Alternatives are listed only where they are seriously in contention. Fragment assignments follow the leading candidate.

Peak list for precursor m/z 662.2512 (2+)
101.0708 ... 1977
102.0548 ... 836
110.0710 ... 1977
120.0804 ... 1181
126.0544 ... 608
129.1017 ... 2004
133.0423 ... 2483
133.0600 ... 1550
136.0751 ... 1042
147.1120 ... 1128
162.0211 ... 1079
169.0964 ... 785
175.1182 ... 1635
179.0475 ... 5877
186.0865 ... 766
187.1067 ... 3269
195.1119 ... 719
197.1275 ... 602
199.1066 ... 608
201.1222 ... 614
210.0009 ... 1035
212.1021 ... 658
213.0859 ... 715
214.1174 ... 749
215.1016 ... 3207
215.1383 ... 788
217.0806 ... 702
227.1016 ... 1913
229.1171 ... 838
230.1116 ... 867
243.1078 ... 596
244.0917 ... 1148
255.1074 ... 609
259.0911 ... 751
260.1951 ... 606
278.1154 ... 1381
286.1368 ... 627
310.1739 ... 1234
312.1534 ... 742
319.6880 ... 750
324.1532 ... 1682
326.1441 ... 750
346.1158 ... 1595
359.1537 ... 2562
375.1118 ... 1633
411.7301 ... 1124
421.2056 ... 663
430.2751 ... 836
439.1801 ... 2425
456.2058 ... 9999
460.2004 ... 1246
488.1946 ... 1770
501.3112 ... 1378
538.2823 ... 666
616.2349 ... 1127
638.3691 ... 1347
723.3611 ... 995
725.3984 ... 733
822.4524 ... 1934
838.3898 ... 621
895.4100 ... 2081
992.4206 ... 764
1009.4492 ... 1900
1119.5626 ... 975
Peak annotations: 456.2058 [y4], 359.1537 [y3], 133.0423 [immonium C(cam)], 439.1801 [y4-17], 324.1532 [PPE internal], 346.1158 [b3], 133.0600 [y1], 244.0917 [y2-18], 616.2349 [y5], 136.0751 [immonium Y], 102.0548 [immonium E], 186.0865 [b2]
Proposed peptides:
- ANC(cam)AAGYC(cam)PPEN	90%
Modifications: carbamidomethylation on C3 and carbamidomethylation on C8
Calculated mass: 1322.5020 Da
Matched intensity: 30%
Bonds covered: 6 of 11
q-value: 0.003
Source protein: Acidic mammalian chitinase-like (LOC116305530, A0A6P8IZG9)
Location: 742-753
Neutral mass: 1322.488 Da
Specificity: one end was not made by the enzyme

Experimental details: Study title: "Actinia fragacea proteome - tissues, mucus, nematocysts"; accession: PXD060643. The sample was obtained from Actinia fragacea. Sample conditions: extract: SDT buffer protein extract, trypsin digest. Protease for the digest: trypsin. Setup: Q Exactive HF, HCD.